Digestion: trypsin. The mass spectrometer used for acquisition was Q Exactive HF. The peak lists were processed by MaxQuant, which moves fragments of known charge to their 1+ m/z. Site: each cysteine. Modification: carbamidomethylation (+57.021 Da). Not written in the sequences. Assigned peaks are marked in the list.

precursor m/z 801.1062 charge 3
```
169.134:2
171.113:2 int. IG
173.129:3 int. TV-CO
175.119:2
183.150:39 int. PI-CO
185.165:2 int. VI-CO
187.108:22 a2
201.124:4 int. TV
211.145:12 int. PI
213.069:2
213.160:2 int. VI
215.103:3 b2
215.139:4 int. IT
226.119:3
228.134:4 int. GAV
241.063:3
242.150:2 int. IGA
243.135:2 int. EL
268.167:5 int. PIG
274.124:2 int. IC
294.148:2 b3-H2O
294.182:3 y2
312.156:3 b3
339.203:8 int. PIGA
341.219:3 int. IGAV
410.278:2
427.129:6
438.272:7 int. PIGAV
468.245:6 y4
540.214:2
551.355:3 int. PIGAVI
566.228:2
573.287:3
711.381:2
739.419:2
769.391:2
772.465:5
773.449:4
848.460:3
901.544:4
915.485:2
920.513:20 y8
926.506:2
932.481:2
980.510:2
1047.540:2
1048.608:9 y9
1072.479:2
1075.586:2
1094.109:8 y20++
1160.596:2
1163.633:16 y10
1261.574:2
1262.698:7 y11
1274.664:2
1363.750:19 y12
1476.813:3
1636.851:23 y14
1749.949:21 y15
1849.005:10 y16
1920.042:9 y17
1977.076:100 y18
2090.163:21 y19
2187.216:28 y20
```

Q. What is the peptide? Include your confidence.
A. DVPIGAVICITVDKPELISSFK (99%)

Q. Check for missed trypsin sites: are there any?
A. Missed sites: 0.